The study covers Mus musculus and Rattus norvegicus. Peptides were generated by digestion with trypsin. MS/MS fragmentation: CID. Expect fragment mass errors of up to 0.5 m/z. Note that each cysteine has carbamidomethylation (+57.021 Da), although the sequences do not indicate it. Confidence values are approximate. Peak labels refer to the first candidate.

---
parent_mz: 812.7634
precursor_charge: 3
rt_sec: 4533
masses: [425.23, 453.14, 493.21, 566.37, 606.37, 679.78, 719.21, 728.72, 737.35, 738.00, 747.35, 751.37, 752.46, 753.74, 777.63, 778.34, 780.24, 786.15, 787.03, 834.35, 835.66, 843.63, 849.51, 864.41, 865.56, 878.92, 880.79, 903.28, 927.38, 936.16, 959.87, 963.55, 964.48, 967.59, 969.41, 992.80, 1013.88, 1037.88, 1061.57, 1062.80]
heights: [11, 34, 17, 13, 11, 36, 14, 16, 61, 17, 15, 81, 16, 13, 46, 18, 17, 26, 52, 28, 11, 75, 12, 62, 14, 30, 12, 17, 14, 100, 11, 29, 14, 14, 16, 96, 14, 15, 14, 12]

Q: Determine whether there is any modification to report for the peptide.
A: Yes. Reportable: cyclisation to pyroglutamate on the N-terminus and oxidation on M19.

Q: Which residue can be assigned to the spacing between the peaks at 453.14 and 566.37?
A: The match is leucine or isoleucine (L/I): gap 113.23, residue mass 113.08.

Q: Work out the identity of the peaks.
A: y(4) at 493.21 | y(5) at 606.37 | y(6) at 719.21 | y(7) at 834.35 | y(9) at 1061.57 | y(12)^2+ at 679.78 | y(13)^2+ at 737.35 | y(14)^2+ at 787.03 | y(15)^2+ at 843.63 | y(16)^2+ at 878.92 | y(17)^2+ at 936.16 | y(18)^2+ at 992.80 | b(4) at 453.14 | b(5) at 566.37 | b(7) at 751.37 | b(8) at 864.41 | b(9) at 963.55 | a(4) at 425.23 | b(7) isotope at 752.46 | b(8) isotope at 865.56 | b(9) isotope at 964.48

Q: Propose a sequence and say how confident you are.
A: [-17.0265]-QLEVINAIVDPSLNLDLLM[+15.9949]GNR (prob. 0.99)